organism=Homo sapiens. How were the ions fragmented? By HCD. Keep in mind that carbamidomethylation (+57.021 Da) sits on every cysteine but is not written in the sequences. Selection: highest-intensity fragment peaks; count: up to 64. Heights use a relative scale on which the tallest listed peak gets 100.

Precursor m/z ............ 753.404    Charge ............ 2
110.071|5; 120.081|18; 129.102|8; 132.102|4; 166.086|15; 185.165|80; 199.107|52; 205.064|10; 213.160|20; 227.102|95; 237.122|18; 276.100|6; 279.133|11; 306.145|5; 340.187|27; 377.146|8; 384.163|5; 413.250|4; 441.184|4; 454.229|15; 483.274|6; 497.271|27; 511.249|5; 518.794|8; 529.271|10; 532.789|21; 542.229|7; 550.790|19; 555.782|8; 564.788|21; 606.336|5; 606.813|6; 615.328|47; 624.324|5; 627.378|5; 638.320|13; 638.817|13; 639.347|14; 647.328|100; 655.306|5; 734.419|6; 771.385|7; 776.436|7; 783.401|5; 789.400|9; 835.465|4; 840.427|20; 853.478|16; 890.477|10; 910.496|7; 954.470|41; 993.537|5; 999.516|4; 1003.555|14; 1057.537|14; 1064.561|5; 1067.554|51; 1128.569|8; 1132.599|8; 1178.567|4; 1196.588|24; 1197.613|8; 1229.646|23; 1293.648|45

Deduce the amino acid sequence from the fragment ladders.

The precursor ion at m/z 753.404 carries charge 2+, so its neutral mass is 1504.793 Da.

y series, C-terminal end first, starting from the mass of water plus a proton (19.018):
y1 166.086: +147.068 = F
y2 237.122: +71.036 = A
y3 384.163: +147.041 = M(+15.99)
y4 441.184: +57.021 = G
y5 542.229: +101.045 = T
y6 655.306: +113.077 = L/I
y7 783.401: +128.095 = K
y8 840.427: +57.026 = G
y9 954.470: +114.043 = N
y10 1067.554: +113.084 = L/I
y11 1196.588: +129.034 = E
y12 1293.648: +97.060 = P
The last y ion falls 212.15 short of MH+, which corresponds to a gap that may be L/I + V (this step gives no order)

What the steps support is [212.15 Da]PELNGKLTGM[Oxidation]AF; they leave the rest open. Mass does not tell L from I, so L stands for either.

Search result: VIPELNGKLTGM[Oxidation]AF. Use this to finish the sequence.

The gap of 212.15 is VI, calculated 212.152.
Calculated mass 1504.796 Da; observed 1504.793 Da.

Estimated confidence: secure
Peak identities: Imm-F 120.081 | y1 166.086 | a2 185.165 | internal PE-CO 199.107 | internal GM[Oxidation] 205.064 | b2 213.160 | internal PE 227.102 | y2 237.122 | internal GM[Oxidation]A 276.100 | internal IPE 340.187 | internal TGM[Oxidation]A 377.146 | y3 384.163 | internal LNGK 413.250 | y4 441.184 | internal PELN 454.229 | internal PELNG 511.249 | y5 542.229 | y12-CH4SO^2 615.328 | y12-H2O^2 638.320 | y12-NH3^2 638.817 | internal PELNGK 639.347 | y12^2 647.328 | y6 655.306 | y7 783.401 | y8 840.427 | y9-CH4SO 890.477 | y9 954.470 | y10-CH4SO 1003.555 | y10 1067.554 | y11-CH4SO 1132.599 | y11 1196.588 | y12-CH4SO 1229.646 | y12 1293.648